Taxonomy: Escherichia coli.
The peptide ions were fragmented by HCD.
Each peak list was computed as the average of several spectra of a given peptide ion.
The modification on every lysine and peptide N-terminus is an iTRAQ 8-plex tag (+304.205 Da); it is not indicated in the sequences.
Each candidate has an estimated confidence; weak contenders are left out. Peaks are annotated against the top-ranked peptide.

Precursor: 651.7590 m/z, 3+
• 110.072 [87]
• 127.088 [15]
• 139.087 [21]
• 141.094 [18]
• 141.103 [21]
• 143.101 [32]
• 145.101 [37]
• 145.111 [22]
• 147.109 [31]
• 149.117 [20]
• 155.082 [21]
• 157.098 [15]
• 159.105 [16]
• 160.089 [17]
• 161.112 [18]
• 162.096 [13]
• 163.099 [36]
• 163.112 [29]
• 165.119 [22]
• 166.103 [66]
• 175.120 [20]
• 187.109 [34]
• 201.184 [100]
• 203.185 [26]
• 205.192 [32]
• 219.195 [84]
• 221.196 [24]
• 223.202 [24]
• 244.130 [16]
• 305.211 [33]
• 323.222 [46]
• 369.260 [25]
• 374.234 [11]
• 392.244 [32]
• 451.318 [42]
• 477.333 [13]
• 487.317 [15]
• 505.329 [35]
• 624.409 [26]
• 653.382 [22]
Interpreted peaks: 305.211 [whole tag], 369.260 [b1^2], 451.318 [y1]
Top candidate: KPISQGGLLK
Estimated probability: 0.60